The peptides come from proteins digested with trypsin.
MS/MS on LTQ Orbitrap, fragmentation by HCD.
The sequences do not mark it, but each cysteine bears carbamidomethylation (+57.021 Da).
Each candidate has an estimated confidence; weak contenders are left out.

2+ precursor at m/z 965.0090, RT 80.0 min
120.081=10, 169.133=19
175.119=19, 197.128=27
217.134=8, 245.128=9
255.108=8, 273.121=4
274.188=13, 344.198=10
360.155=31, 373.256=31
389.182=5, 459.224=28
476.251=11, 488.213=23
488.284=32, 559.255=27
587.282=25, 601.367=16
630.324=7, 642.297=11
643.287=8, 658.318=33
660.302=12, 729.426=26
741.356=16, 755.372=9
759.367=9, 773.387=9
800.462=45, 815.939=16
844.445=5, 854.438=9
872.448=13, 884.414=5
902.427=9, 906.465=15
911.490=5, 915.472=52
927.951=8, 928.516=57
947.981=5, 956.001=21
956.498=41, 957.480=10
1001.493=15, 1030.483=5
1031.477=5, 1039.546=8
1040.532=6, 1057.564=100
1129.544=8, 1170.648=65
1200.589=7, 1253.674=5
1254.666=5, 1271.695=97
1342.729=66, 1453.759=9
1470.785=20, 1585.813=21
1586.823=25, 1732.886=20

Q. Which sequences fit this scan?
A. VPFDQATLEQAQIDVVR (confidence 0.99)

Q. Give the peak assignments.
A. 175.119 -> y1 | 274.188 -> y2 | 373.256 -> y3 | 488.284 -> y4 | 601.367 -> y5 | 729.426 -> y6 | 800.462 -> y7 | 928.516 -> y8 | 1057.564 -> y9 | 1170.648 -> y10 | 1271.695 -> y11 | 1342.729 -> y12 | 1470.785 -> y13 | 1585.813 -> y14 | 1732.886 -> y15 | 915.472 -> y16++ | 197.128 -> b2 | 344.198 -> b3 | 459.224 -> b4 | 587.282 -> b5 | 658.318 -> b6 | 759.367 -> b7 | 872.448 -> b8 | 1001.493 -> b9 | 1129.544 -> b10 | 1200.589 -> b11 | 911.490 -> y8-NH3 | 1039.546 -> y9-H2O | 1040.532 -> y9-NH3 | 1253.674 -> y11-H2O | 1254.666 -> y11-NH3 | 1453.759 -> y13-NH3 | 906.465 -> y16-H2O++ | 741.356 -> b7-H2O | 854.438 -> b8-H2O | 169.133 -> a2 | 630.324 -> a6 | 956.001 -> parent-H2O++ | 956.498 -> parent-NH3++ | 217.134 -> internal PF-CO | 245.128 -> internal PF | 360.155 -> internal PFD | 488.213 -> internal PFDQ | 559.255 -> internal PFDQA | 660.302 -> internal PFDQAT | 120.081 -> F immonium | 1586.823 -> y14 isotope

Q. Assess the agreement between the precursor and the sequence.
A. With a calculated m/z of 965.0074, the error comes to +1.6 ppm.

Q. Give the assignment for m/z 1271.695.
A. Peak m/z 1271.695 -> y11: the last 11 residues (TLEQAQIDVVR), charge 1+.